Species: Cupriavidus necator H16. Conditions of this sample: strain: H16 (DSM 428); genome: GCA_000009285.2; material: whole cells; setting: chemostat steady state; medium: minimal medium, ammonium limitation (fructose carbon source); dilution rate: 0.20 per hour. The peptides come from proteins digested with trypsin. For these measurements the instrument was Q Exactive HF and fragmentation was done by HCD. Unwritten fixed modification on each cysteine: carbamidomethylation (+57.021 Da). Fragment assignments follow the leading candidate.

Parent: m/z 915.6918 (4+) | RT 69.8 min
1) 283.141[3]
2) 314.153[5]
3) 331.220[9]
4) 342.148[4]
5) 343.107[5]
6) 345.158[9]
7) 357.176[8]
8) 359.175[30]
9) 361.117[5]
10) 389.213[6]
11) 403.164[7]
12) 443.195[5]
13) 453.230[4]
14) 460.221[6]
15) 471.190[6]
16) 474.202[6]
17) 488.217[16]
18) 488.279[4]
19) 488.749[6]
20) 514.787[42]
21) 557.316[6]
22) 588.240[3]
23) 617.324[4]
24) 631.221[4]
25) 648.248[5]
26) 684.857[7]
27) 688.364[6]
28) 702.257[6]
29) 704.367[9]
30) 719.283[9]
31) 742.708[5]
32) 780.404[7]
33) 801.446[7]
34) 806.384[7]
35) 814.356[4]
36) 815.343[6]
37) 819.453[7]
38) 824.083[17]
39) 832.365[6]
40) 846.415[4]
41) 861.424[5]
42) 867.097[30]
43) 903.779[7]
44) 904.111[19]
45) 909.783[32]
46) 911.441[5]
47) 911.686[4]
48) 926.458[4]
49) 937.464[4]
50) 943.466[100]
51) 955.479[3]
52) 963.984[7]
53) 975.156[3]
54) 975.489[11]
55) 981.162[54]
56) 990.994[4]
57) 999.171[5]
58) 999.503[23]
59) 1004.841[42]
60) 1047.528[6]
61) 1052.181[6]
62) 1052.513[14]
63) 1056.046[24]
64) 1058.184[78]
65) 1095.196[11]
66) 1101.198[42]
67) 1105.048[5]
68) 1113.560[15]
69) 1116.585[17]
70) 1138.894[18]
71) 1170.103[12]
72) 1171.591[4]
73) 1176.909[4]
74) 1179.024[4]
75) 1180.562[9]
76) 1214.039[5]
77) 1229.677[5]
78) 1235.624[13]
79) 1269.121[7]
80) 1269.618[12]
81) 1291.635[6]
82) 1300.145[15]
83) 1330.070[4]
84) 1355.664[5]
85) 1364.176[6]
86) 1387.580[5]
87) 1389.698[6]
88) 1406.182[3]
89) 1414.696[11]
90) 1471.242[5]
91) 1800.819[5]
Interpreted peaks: y2 331.22, b3-NH3 342.15, internal ECA-H2O 343.11, internal CAL 345.16, internal NLE 357.18, b3 359.18, internal ECA 361.12, internal LEC 403.16, a4 460.22, b4-NH3 471.19, internal LECA 474.20, b4 488.22, y8²⁺ 514.79, y4 557.32, b5-NH3 631.22, b5 648.25, y11²⁺ 684.86, b6-NH3 702.26, y17³⁺ 704.37, b6 719.28, y18³⁺ 742.71, y19³⁺ 780.40, b7-H2O 814.36, b7-NH3 815.34, y13²⁺ 819.45, y20³⁺ 824.08, b7 832.37, y21³⁺ 867.10, y22³⁺ 909.78, precursor-NH3⁴⁺ 911.44, precursor-NH3⁴⁺+i 911.69, y23³⁺ 943.47, y15-NH3²⁺ 955.48, y15²⁺ 963.98, y24³⁺ 981.16, y16-NH3²⁺ 990.99, y16²⁺ 999.50, y25³⁺ 1004.84, y17-NH3²⁺ 1047.53, y17²⁺ 1056.05, y26³⁺ 1058.18, y27³⁺ 1101.20, y18-NH3²⁺ 1105.05, y18²⁺ 1113.56, y28³⁺ 1138.89, y19²⁺ 1170.10, y29³⁺ 1176.91, y20²⁺ 1235.62, y21-NH3²⁺ 1291.64, y21²⁺ 1300.15, y22-NH3²⁺ 1355.66, y22²⁺ 1364.18, y23-NH3²⁺ 1406.18, y23²⁺ 1414.70, y24²⁺ 1471.24
Peptide call: MNLECALTQEMLDIACEIRPQDVCLVPERR (prob. 50%) or MNLECAITQEMLDIACEIRPQDVCLVPERR (prob. 50%)
Mass alone cannot separate the I and L versions.
Measured neutral mass: 3658.738 Da